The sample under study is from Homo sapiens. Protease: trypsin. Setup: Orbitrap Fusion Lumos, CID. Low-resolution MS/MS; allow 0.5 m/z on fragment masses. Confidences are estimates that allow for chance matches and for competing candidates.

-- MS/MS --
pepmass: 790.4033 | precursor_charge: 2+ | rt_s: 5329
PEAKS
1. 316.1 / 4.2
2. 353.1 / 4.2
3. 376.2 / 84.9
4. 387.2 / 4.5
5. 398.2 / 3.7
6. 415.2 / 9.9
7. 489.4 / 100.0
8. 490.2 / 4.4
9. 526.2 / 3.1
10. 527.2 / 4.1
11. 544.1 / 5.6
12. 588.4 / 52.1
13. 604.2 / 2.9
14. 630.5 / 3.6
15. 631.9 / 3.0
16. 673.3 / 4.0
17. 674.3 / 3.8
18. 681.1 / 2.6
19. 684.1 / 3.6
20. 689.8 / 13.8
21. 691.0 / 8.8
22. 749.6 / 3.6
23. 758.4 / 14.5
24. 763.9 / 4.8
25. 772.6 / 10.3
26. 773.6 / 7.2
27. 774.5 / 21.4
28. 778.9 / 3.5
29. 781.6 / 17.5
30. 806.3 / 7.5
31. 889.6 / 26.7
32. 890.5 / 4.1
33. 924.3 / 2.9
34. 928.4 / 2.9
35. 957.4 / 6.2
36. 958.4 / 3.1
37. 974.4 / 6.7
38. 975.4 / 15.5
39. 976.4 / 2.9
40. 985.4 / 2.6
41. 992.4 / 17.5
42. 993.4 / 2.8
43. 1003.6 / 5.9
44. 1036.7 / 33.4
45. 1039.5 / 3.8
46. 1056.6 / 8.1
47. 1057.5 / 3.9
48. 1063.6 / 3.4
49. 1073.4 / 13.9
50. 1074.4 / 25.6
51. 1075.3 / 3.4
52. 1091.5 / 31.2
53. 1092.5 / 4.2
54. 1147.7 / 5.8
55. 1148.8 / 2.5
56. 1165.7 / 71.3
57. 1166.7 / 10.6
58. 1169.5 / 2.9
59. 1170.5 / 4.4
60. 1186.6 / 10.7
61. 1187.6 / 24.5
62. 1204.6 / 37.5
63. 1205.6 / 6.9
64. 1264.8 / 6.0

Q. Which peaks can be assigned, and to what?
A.
b3+ 316.1
y1+ 376.2
a4+ 387.2
b4-NH3+ 398.2
b4+ 415.2
y2+ 489.4
y2+ isotope 490.2
b5-NH3+ 527.2
y3+ 588.4
b6-H2O+ 673.3
y9++ 689.8
y4+ 774.5
p-H2O++ 781.6
b7+ 806.3
y5+ 889.6
y5+ isotope 890.5
b8-H2O+ 974.4
b8-NH3+ 975.4
b8-NH3+ isotope 976.4
b8+ 992.4
b8+ isotope 993.4
y6+ 1036.7
b9-H2O+ 1073.4
b9-NH3+ 1074.4
b9-NH3+ isotope 1075.3
b9+ 1091.5
b9+ isotope 1092.5
y7-H2O+ 1147.7
y7-H2O+ isotope 1148.8
y7+ 1165.7
y7+ isotope 1166.7
b10-H2O+ 1186.6
b10-NH3+ 1187.6
b10+ 1204.6
b10+ isotope 1205.6
y8+ 1264.8

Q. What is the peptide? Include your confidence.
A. SNNVEM[+15.9949]DWVLK[+229.1629] [very high, 99%]

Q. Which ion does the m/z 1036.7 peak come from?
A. m/z 1036.7 is due to y6+, that is, the last 6 residues (MDWVLK), charge 1+.